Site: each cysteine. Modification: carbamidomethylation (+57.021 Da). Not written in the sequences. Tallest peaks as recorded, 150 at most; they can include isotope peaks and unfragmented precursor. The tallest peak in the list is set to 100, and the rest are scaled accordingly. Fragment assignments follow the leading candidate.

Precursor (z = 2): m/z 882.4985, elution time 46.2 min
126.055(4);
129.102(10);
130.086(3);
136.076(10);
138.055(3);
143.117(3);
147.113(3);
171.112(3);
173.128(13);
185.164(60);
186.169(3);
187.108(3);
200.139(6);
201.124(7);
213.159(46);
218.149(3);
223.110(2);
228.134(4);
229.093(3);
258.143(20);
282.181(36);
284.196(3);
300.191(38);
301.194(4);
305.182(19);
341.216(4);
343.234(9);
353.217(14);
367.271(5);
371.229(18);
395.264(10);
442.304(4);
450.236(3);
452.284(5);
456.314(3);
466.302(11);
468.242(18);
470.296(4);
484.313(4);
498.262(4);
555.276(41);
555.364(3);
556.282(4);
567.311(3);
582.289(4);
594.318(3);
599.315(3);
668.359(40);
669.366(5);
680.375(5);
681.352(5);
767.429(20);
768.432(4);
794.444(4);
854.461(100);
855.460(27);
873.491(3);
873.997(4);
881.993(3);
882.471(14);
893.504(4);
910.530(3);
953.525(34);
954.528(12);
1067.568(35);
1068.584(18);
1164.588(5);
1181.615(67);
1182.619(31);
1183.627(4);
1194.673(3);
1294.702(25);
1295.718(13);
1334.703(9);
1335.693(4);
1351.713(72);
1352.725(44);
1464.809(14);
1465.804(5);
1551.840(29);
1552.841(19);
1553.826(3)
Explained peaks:
y1-H2O: 129.102
y1-NH3: 130.086
imm(Y): 136.076
internal-LG-CO: 143.117
y1: 147.113
internal-LG: 171.112
a2: 185.164
a2 isotope: 186.169
internal-VS: 187.108
y2-H2O: 200.139
y2-NH3: 201.124
b2: 213.159
y2: 218.149
internal-LN: 228.134
internal-NN: 229.093
internal-SLG: 258.143
b3-H2O: 282.181
internal-LGL: 284.196
b3: 300.191
b3 isotope: 301.194
y3: 305.182
internal-SLGL: 371.229
b4-H2O: 395.264
a5: 442.304
y4-H2O: 450.236
b5-H2O: 452.284
y4: 468.242
b5: 470.296
y5: 555.276
y5 isotope: 556.282
y6: 668.359
y6 isotope: 669.366
y7: 767.429
y7 isotope: 768.432
b8-NH3: 794.444
y8: 854.461
y8 isotope: 855.460
precursor-H2O(2+): 873.491
precursor-H2O(2+) isotope: 873.997
b9-NH3: 893.504
b9: 910.530
y9: 953.525
y9 isotope: 954.528
y10: 1067.568
y11-NH3: 1164.588
y11: 1181.615
y11 isotope: 1182.619
y11 2nd isotope: 1183.627
y12: 1294.702
y13-NH3: 1334.703
y13: 1351.713
y13 isotope: 1352.725
y14: 1464.809
y14 isotope: 1465.804
y15: 1551.840
y15 isotope: 1552.841
Call: LVSLGLNNVSVLSYSAK [0.99]
Modified residues: none
Formula: C79H134N20O25
Calculated mass: 1762.9829 Da
Precursor error: -0.3 ppm
Backbone bonds with an ion: 15 of 16
Protein match: Delta-aminolevulinic acid dehydratase (NEZAVI_LOCUS11759, A0A9P0MTT7)
Organism: Nezara viridula
Precursor neutral mass: 1762.982 Da
Stretches of unproven order: L1-V2

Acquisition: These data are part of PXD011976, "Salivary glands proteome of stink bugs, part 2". Biological source: Nezara viridula. Conditions of this sample: material: salivary glands; sex and stage: mature female; extract: soluble protein extract, trypsin digest. Proteins were subjected to digestion with trypsin. Spectra were acquired on Q Exactive Plus.